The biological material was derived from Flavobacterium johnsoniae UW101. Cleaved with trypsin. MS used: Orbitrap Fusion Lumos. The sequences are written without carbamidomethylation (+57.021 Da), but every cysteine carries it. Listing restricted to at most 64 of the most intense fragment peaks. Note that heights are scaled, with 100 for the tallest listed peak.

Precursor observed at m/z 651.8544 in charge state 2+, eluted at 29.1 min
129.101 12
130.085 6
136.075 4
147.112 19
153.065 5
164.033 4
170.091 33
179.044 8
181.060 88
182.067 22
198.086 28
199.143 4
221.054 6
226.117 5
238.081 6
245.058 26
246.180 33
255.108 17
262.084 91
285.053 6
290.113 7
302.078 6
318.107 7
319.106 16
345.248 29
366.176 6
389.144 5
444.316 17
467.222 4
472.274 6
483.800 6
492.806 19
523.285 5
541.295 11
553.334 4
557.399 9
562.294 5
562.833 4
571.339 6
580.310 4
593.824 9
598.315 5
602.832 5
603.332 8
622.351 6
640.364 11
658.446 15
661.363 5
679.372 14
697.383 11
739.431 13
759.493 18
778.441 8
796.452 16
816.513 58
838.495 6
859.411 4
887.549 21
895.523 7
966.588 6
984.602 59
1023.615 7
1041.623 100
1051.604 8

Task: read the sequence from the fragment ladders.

The uncharged mass of the precursor at m/z 651.8544 (2+) is 1301.694 Da.

Series: y; read from: C-terminus; start: water plus a proton (19.018):
y1 147.112: +128.094 = K
y2 246.180: +99.068 = V
y3 345.248: +99.068 = V
y4 444.316: +99.068 = V
y5 557.399: +113.083 = L/I
y6 658.446: +101.047 = T
y7 759.493: +101.047 = T
y8 816.513: +57.020 = G
y9 887.549: +71.036 = A
y10 984.602: +97.053 = P
y11 1041.623: +57.021 = G
Gap from the last y ion to MH+: 261.08 = possibly C(+57.02) + T, or M(+15.99) + N (order not shown)

In the b series, reading runs from the N-terminus and begins at a proton (1.007):
b2 262.084: +261.077 = possibly C(+57.02) + T, or M(+15.99) + N (order not shown)
b3 319.106: +57.022 = G

Reading, N- to C-terminus: [261.077 Da]GPAGTTLVVVK (unresolved stretches are given as masses). L is written for L/I.

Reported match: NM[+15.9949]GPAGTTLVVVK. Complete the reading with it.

261.077: NM[+15.9949], 261.078 by calculation
Peptide mass: 1301.701 Da (calculated).

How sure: secure
Matched peaks:
147.112	y1
246.180	y2
345.248	y3
444.316	y4
557.399	y5
658.446	y6
759.493	y7
816.513	y8
887.549	y9
984.602	y10
492.806	y10^2
1041.623	y11
262.084	b2
319.106	b3
129.101	y1-H2O
130.085	y1-NH3
966.588	y10-H2O
483.800	y10-H2O^2
1023.615	y11-H2O
198.086	b2-CH4SO
245.058	b2-NH3
255.108	b3-CH4SO
302.078	b3-NH3
199.143	VV internal
226.117	GPA internal
541.295	PAGTTL internal